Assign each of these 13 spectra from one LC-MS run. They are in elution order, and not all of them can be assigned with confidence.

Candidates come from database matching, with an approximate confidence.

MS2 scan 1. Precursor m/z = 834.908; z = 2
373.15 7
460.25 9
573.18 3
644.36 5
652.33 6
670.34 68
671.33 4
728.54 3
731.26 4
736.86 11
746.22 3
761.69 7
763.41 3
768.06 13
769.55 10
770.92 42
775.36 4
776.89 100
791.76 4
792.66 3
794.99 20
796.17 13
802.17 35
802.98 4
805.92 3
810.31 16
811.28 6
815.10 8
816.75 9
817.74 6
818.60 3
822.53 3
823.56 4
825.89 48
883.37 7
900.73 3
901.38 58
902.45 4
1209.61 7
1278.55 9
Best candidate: [+229.1629]-SGAQASST[+79.9663]PLSPTR
ID confidence: 0.80
Close rivals: [+229.1629]-SGAQASS[+79.9663]TPLSPTR 0.10; [+229.1629]-SGAQAS[+79.9663]STPLSPTR 0.05
These differ only in where the modification sits.
Source protein: Prelamin-A/C (LMNA, P02545)
Residues: 12-25
Organism: Homo sapiens
Neutral mass: 1667.801 Da
Ions assigned, taking the likeliest candidate: 373.15 -> y3; 460.25 -> y4; 670.34 -> y6; 644.36 -> b5; 731.26 -> b6; 1209.61 -> b10; 652.33 -> y6-H2O; 901.38 -> b8-H3PO4; 1278.55 -> b11-H2O or y12-NH3; 825.89 -> parent-H2O^2; 671.33 -> y6 13C; 902.45 -> b8-H3PO4 13C

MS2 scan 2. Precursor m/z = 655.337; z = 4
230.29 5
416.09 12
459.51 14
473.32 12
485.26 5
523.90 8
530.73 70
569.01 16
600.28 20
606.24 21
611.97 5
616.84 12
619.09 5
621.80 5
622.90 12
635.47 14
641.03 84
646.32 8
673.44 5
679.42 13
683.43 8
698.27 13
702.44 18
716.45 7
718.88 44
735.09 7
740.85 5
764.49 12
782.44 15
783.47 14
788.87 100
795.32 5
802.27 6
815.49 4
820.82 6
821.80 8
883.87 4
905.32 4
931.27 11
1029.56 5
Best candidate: [+229.1629]-ADS[+79.9663]DSEDK[+229.1629]GEESK[+229.1629]PK[+229.1629]
ID confidence: 0.85
Close rivals: [+229.1629]-ADSDS[+79.9663]EDK[+229.1629]GEESK[+229.1629]PK[+229.1629] 0.10
These differ only in where the modification sits.
PTMs: a TMT 6/10/11-plex tag on the N-terminus, phosphorylation on S3, a TMT 6/10/11-plex tag on K8, a TMT 6/10/11-plex tag on K13 and a TMT 6/10/11-plex tag on K15
Theoretical neutral mass: 2617.3295 Da
Matched intensity: 50%
Bonds covered: 9 of 14
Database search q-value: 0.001
Source protein: Chromobox protein homolog 1 (CBX1, P83916)
Residues: 87-101
Organism: Homo sapiens
Neutral mass: 2617.319 Da
Ions assigned, taking the likeliest candidate: 473.32 -> y2; 459.51 -> y4^2; 523.90 -> y5^2; 616.84 -> y7^2; 530.73 -> y8^3; 569.01 -> y9^3; 641.03 -> y11^3; 679.42 -> y12^3; 735.09 -> y13^3; 698.27 -> b4; 740.85 -> y14-H3PO4^3; 485.26 -> b3-H3PO4; 600.28 -> b4-H3PO4; 931.27 -> b7-H3PO4; 673.44 -> b9-H3PO4^2; 802.27 -> b11-H3PO4^2; 683.43 -> b13-H3PO4^3; 416.09 -> b2 or y3^2

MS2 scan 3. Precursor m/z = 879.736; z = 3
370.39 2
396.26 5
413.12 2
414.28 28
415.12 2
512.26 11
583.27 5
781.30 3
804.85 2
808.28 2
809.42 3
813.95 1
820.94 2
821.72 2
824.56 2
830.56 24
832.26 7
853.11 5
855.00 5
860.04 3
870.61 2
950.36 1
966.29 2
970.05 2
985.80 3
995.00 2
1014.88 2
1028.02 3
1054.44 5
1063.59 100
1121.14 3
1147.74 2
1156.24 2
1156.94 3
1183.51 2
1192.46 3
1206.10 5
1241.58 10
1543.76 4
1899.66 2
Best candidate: [+229.1629]-TT[+79.9663]PPPGRPPAPSSEEEDGEAVAH
ID confidence: 0.85
Close rivals: [+229.1629]-T[+79.9663]TPPPGRPPAPSSEEEDGEAVAH 0.10
These differ only in where the modification sits.
PTMs: a TMT 6/10/11-plex tag on the N-terminus and phosphorylation on T2
Theoretical neutral mass: 2636.1958 Da
Matched intensity: 64%
Bonds covered: 5 of 22
Source protein: Protein LRATD2 (LRATD2, Q96KN1)
Residues: 288-310
Organism: Homo sapiens
Neutral mass: 2636.186 Da
Ions assigned, taking the likeliest candidate: 583.27 -> y6; 1063.59 -> y21^2; 512.26 -> b2; 1028.02 -> b17^2; 1121.14 -> b19^2; 1206.10 -> b21^2; 1241.58 -> b22^2; 809.42 -> y8-H2O; 1054.44 -> y21-H2O^2; 1183.51 -> b10-H3PO4; 414.28 -> b2-H3PO4 or y8^2

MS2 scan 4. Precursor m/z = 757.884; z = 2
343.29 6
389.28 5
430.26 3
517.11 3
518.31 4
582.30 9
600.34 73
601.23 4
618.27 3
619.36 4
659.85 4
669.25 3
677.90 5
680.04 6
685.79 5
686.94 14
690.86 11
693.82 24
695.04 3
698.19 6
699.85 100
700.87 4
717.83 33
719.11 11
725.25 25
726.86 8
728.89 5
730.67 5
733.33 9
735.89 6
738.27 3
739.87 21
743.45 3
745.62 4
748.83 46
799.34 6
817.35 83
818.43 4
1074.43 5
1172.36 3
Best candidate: [+229.1629]-ISST[+79.9663]PTTETIR
ID confidence: 0.90
Close rivals: [+229.1629]-ISS[+79.9663]TPTTETIR 0.05
These differ only in where the modification sits.
PTMs: a TMT 6/10/11-plex tag on the N-terminus and phosphorylation on T4
Theoretical neutral mass: 1513.7592 Da
Matched intensity: 43%
Bonds covered: 7 of 10
Source protein: ATPase family AAA domain-containing protein 5 (ATAD5, Q96QE3)
Residues: 600-610
Organism: Homo sapiens
Neutral mass: 1513.753 Da
Ions assigned, taking the likeliest candidate: 389.28 -> y3; 518.31 -> y4; 619.36 -> y5; 817.35 -> y7; 1172.36 -> y10; 343.29 -> b1; 430.26 -> b2; 517.11 -> b3; 698.19 -> b4; 799.34 -> y7-H2O; 1074.43 -> y10-H3PO4; 600.34 -> b4-H3PO4; 748.83 -> parent-H2O^2; 818.43 -> y7 13C

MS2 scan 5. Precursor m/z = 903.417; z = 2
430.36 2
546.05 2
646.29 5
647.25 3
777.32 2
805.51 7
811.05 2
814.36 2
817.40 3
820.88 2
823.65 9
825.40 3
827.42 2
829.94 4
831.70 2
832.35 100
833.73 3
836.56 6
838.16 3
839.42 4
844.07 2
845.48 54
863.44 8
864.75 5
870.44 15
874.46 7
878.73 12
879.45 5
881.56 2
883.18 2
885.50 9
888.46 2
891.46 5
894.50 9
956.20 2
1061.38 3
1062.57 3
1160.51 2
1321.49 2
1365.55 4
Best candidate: [+229.1629]-LSSEMNTS[+79.9663]TVNSAR
ID confidence: 0.80
Close rivals: [+229.1629]-LSSEMNT[+79.9663]STVNSAR 0.05
These differ only in where the modification sits.
Source protein: Lamin-B1 (LMNB1, P20700)
Residues: 277-290
Organism: Homo sapiens
Neutral mass: 1804.819 Da
Ions assigned, taking the likeliest candidate: 430.36 -> b2; 646.29 -> b4; 777.32 -> b5; 891.46 -> b6; 817.40 -> y8-H3PO4; 1365.55 -> y13-H3PO4; 874.46 -> b6-NH3; 1061.38 -> b8-H3PO4; 863.44 -> a6; 894.50 -> parent-H2O^2

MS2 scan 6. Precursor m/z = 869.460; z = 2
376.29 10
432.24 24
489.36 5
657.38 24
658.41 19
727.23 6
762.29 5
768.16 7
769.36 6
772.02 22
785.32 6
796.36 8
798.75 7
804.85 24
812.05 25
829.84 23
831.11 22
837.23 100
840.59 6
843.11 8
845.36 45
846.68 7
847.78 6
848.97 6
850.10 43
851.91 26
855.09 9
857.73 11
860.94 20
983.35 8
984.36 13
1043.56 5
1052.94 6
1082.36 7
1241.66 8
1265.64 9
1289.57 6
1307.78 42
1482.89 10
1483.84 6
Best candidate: [+229.1629]-AVS[+79.9663]EEQQPALK[+229.1629]
ID confidence: 0.90
PTMs: a TMT 6/10/11-plex tag on the N-terminus, phosphorylation on S3 and a TMT 6/10/11-plex tag on K11
Theoretical neutral mass: 1736.9116 Da
Matched intensity: 9%
Bonds covered: 4 of 10
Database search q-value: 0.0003
Source protein: ATP-binding cassette sub-family F member 1 (ABCF1, Q8NE71)
Residues: 164-174
Organism: Homo sapiens
Neutral mass: 1736.905 Da
Ions assigned: 376.29 -> y1; 489.36 -> y2; 657.38 -> y4; 785.32 -> y5; 727.23 -> b5-H3PO4; 983.35 -> b7-H3PO4

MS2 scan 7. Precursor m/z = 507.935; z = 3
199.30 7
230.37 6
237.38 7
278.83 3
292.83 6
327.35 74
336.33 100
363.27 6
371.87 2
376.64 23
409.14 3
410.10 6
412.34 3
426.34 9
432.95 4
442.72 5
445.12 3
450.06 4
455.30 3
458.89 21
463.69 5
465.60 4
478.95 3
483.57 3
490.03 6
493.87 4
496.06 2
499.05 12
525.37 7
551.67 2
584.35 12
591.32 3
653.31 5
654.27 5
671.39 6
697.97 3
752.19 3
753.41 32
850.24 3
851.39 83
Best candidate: [+229.1629]-EPS[+79.9663]EVPTPK[+229.1629]
ID confidence: 0.99
PTMs: a TMT 6/10/11-plex tag on the N-terminus, phosphorylation on S3 and a TMT 6/10/11-plex tag on K9
Theoretical neutral mass: 1520.7893 Da
Matched intensity: 62%
Bonds covered: 2 of 8
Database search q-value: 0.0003
Source protein: High mobility group protein HMG-I/HMG-Y (HMGA1, P17096)
Residues: 47-55
Organism: Homo sapiens
Neutral mass: 1520.783 Da
Ions assigned: 671.39 -> y4; 336.33 -> y4^2; 752.19 -> b4; 851.39 -> b5; 426.34 -> b5^2; 455.30 -> y2-H2O; 753.41 -> b5-H3PO4; 327.35 -> y4-H2O^2 or b4-H3PO4^2

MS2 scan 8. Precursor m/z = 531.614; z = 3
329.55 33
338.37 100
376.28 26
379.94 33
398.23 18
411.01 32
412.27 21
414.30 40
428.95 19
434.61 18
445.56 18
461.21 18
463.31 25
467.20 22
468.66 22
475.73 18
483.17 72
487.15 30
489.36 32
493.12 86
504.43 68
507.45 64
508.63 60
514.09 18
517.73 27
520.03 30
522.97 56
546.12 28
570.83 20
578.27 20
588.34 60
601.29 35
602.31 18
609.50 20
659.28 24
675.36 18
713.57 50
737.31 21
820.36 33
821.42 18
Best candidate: [+229.1629]-IAPPET[+79.9663]PDSK[+229.1629]
ID confidence: 0.99
PTMs: a TMT 6/10/11-plex tag on the N-terminus, phosphorylation on T6 and a TMT 6/10/11-plex tag on K10
Theoretical neutral mass: 1591.8264 Da
Matched intensity: 26%
Bonds covered: 6 of 9
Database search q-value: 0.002
Source protein: Insulin-like growth factor 2 mRNA-binding protein 1 (IGF2BP1, Q9NZI8)
Residues: 441-450
Organism: Homo sapiens
Neutral mass: 1591.820 Da
Ions assigned: 376.28 -> y1; 463.31 -> y2; 578.27 -> y3; 675.36 -> y4; 338.37 -> y4^2; 428.95 -> y5^2; 414.30 -> b2; 737.31 -> b5; 609.50 -> b9^2; 379.94 -> y5-H3PO4^2; 411.01 -> b6-H3PO4^2

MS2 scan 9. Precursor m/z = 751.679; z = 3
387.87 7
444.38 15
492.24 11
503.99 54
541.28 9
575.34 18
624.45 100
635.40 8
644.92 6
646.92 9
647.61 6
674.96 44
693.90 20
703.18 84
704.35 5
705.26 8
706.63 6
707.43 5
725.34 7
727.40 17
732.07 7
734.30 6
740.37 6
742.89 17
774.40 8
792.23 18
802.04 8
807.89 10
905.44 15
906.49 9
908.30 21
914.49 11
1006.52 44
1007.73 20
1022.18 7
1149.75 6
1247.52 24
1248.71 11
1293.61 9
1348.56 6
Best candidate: [+229.1629]-AYLQSITPQGYS[+79.9663]DSEER
ID confidence: 0.50
Close rivals: [+229.1629]-AYLQSITPQGYSDS[+79.9663]EER 0.40; [+229.1629]-AYLQSITPQGY[+79.9663]SDSEER 0.05
These differ only in where the modification sits.
Source protein: Zinc finger E-box-binding homeobox 2 (ZEB2, O60315)
Residues: 1111-1127
Organism: Homo sapiens
Neutral mass: 2252.015 Da
Ions assigned, taking the likeliest candidate: 635.40 -> y5; 802.04 -> y6; 1022.18 -> y8; 1247.52 -> y10; 624.45 -> y10^2; 1348.56 -> y11; 674.96 -> y11^2; 705.26 -> b4; 792.23 -> b5; 905.44 -> b6; 1006.52 -> b7; 503.99 -> b7^2; 644.92 -> b10^2; 774.40 -> b5-H2O; 575.34 -> y10-H3PO4^2 or y9^2; 906.49 -> b6 13C; 1248.71 -> y10 13C

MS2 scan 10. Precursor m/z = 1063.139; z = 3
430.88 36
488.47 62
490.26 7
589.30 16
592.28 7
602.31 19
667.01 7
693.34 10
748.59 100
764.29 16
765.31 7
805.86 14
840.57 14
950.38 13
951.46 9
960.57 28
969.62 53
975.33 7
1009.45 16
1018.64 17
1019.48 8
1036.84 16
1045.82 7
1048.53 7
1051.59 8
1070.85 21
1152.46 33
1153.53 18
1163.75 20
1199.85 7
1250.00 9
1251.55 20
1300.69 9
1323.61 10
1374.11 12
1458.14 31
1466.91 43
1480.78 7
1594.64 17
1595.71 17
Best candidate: [+229.1629]-NTFTAWSDEES[+79.9663]DYEIDDRDVNK[+229.1629]
ID confidence: 0.98
PTMs: a TMT 6/10/11-plex tag on the N-terminus, phosphorylation on S11 and a TMT 6/10/11-plex tag on K22
Theoretical neutral mass: 3186.4072 Da
Matched intensity: 74%
Bonds covered: 13 of 21
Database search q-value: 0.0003
Source protein: La-related protein 1 (LARP1, Q6PKG0)
Residues: 621-642
Organism: Homo sapiens
Neutral mass: 3186.395 Da
Ions assigned: 490.26 -> y2; 589.30 -> y3; 430.88 -> y5^2; 975.33 -> y6; 488.47 -> y6^2; 602.31 -> y8^2; 667.01 -> y9^2; 748.59 -> y10^2; 805.86 -> y11^2; 1018.64 -> y14^2; 592.28 -> b3; 693.34 -> b4; 764.29 -> b5; 950.38 -> b6; 1152.46 -> b8; 840.57 -> y12-H3PO4^2; 969.62 -> y14-H3PO4^2; 1070.85 -> y16-H3PO4^2; 1163.75 -> y17-H3PO4^2; 1250.00 -> y19-H3PO4^2; 1594.64 -> b12-H3PO4; 1300.69 -> b20-H3PO4^2; 1009.45 -> a7 or y14-H2O^2; 765.31 -> b5 13C; 951.46 -> b6 13C; 1153.53 -> b8 13C; 1595.71 -> b12-H3PO4 13C

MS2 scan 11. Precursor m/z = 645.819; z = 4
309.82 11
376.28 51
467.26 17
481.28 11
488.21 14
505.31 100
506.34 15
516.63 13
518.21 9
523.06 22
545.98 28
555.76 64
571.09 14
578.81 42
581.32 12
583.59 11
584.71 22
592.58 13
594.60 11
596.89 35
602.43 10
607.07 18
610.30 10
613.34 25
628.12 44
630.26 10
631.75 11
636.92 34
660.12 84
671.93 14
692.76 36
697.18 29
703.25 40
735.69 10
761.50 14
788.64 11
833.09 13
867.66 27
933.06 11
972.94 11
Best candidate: [+229.1629]-EEPPS[+79.9663]PIEAT[+79.9663]PPQSLLEK[+229.1629]
ID confidence: 0.65
Close rivals: [+229.1629]-EEPPS[+79.9663]PIEATPPQS[+79.9663]LLEK[+229.1629] 0.20
These differ only in where the modification sits.
Source protein: Lysine-specific demethylase PHF2 (PHF2, O75151)
Residues: 470-487
Organism: Homo sapiens
Neutral mass: 2579.247 Da
Ions assigned, taking the likeliest candidate: 376.28 -> y1; 505.31 -> y2; 309.82 -> y3^2; 571.09 -> y8^2; 697.18 -> y10^2; 761.50 -> y11^2; 488.21 -> b2; 630.26 -> b9^2; 581.32 -> b9-H3PO4^2; 671.93 -> b10-H3PO4^2; 833.09 -> b13-H3PO4^2; 933.06 -> b15-H3PO4^2; 972.94 -> b15-H2O^2; 506.34 -> y2 13C

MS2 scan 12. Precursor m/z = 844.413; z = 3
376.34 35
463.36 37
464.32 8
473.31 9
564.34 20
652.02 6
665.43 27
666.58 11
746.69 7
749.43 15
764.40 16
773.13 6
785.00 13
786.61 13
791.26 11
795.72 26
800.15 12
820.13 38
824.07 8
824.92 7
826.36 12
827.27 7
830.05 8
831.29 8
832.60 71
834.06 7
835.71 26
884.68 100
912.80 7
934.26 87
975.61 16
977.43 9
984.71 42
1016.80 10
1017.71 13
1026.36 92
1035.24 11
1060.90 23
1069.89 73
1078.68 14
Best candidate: [+229.1629]-WEAVDES[+79.9663]ELEAQAVTTSK[+229.1629]
ID confidence: 0.90
PTMs: a TMT 6/10/11-plex tag on the N-terminus, phosphorylation on S7 and a TMT 6/10/11-plex tag on K18
Theoretical neutral mass: 2530.2246 Da
Matched intensity: 52%
Bonds covered: 7 of 17
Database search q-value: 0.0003
Source protein: U2 snRNP-associated SURP motif-containing protein (U2SURP, O15042)
Residues: 761-778
Organism: Homo sapiens
Neutral mass: 2530.217 Da
Ions assigned: 376.34 -> y1; 463.36 -> y2; 564.34 -> y3; 665.43 -> y4; 764.40 -> y5; 749.43 -> b10^2; 785.00 -> b11^2; 884.68 -> b13^2; 934.26 -> b14^2; 984.71 -> b15^2; 1035.24 -> b16^2; 1078.68 -> b17^2; 1017.71 -> y8-NH3; 800.15 -> b12-H3PO4^2; 975.61 -> b15-H2O^2; 835.71 -> b13-H3PO4^2 or y6; 464.32 -> y2 13C; 666.58 -> y4 13C

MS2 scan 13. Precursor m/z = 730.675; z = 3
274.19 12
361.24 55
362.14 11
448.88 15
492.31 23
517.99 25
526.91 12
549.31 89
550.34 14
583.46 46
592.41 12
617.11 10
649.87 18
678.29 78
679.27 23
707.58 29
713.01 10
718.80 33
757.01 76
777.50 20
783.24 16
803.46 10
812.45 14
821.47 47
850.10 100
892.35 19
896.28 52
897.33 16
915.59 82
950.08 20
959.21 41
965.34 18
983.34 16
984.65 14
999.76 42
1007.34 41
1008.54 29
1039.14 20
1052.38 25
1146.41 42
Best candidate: [+229.1629]-AS[+79.9663]LSDLSSLDDVEGMSVR
ID confidence: 0.50
Close rivals: [+229.1629]-ASLS[+79.9663]DLSSLDDVEGMSVR 0.50
These differ only in where the modification sits.
Source protein: E3 ubiquitin-protein ligase RNF34 (RNF34, Q969K3)
Residues: 253-270
Organism: Homo sapiens
Neutral mass: 2189.003 Da
Ions assigned, taking the likeliest candidate: 274.19 -> y2; 361.24 -> y3; 492.31 -> y4; 549.31 -> y5; 678.29 -> y6; 777.50 -> y7; 892.35 -> y8; 1007.34 -> y9; 783.24 -> b5; 896.28 -> b6; 448.88 -> b6^2; 983.34 -> b7; 592.41 -> b9^2; 649.87 -> b10^2; 707.58 -> b11^2; 757.01 -> b12^2; 821.47 -> b13^2; 850.10 -> b14^2; 915.59 -> b15^2; 959.21 -> b16^2; 965.34 -> b7-H2O; 1052.38 -> b8-H2O; 583.46 -> b9-H2O^2; 812.45 -> b13-H2O^2; 950.08 -> b16-H2O^2; 999.76 -> b17-H2O^2; 362.14 -> y3 13C; 550.34 -> y5 13C; 679.27 -> y6 13C; 897.33 -> b6 13C

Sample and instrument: Source species: Homo sapiens. The study examines how short (3 h) amino acid withdrawal remodels the phosphoproteome of cytosolic and nuclear fractions of HEK293T cells. Fractionated samples from fed and starved cells were combined by TMT labelling, enriched for phosphopeptides and split into high-pH fractions. Sample conditions: strain: HEK293T; material: cells; extract: phosphopeptide enrichment (Fe-NTA); fraction: 4. Protease for the digest: trypsin. Setup: Orbitrap Fusion Lumos, CID. Fragment masses are of low resolution, good to about 0.5 m/z.